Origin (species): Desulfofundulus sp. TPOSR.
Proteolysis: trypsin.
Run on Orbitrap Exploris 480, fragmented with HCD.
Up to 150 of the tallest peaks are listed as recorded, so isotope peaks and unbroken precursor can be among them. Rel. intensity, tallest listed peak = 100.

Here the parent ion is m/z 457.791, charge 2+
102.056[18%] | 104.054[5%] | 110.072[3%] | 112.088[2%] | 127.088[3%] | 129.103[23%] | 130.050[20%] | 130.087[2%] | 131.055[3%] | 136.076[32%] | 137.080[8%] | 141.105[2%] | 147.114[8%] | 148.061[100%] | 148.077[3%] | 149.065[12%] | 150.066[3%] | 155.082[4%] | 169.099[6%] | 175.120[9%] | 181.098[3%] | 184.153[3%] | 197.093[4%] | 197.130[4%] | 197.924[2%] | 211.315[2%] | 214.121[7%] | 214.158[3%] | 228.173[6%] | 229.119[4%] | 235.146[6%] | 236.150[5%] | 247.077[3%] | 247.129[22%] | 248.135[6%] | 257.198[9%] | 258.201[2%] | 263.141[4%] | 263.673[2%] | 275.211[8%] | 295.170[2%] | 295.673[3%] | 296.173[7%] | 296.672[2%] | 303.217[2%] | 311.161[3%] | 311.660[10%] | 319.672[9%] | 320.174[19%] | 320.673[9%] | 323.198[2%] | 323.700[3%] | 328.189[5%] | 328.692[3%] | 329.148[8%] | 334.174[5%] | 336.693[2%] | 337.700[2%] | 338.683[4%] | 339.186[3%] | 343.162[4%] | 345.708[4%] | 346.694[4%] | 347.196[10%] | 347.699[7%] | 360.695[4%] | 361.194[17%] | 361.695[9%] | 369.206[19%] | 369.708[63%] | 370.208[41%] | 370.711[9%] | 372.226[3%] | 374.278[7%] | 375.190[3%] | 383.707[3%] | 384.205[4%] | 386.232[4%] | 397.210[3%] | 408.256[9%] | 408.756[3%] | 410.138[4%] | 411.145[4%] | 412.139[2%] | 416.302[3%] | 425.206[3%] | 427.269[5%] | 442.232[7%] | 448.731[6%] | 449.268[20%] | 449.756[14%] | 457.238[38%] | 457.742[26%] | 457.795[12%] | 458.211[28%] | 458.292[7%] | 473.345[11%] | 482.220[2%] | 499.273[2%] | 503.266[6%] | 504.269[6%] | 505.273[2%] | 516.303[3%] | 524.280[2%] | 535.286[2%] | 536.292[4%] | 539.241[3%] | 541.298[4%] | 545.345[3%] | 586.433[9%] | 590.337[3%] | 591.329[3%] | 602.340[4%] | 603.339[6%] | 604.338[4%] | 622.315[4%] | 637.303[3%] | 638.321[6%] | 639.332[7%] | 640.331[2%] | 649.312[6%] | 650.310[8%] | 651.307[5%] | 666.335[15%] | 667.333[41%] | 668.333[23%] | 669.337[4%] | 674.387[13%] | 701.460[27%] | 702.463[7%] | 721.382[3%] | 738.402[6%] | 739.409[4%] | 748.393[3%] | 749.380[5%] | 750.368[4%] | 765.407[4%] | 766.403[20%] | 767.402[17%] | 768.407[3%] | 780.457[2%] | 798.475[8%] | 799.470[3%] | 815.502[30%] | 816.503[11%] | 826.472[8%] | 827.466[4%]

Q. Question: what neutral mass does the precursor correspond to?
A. By the relation M = (m/z − 1.00728) × 2, M is 913.567 Da.

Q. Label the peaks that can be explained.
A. 147.114 y1 | 275.211 y2 | 374.278 y3 | 473.345 y4 | 586.433 y5 | 701.460 y6 | 815.502 y7 | 408.256 y7++ | 214.121 b2 | 329.148 b3 | 442.232 b4 | 541.298 b5 | 129.103 y1-H2O | 130.087 y1-NH3 | 257.198 y2-H2O | 798.475 y7-NH3 | 197.093 b2-NH3 | 425.206 b4-NH3 | 524.280 b5-NH3 | 258.201 y2-H2O 13C | 408.756 y7++ 13C | 702.463 y6 13C | 816.503 y7 13C

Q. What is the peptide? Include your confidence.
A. VNDLVVKK
P(correct): 0.99

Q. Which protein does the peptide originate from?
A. Pyruvate, phosphate dikinase (GFC01_02845, A0A6N7INL0, Desulfofundulus thermobenzoicus), residues 483 to 490 (shared; other genes: 1).

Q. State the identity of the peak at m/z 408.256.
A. The signal at m/z 408.256 corresponds to y7++, namely the last 7 residues (NDLVVKK), charge 2+.

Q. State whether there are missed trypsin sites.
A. Cleavage did not occur after K7; the total is 1.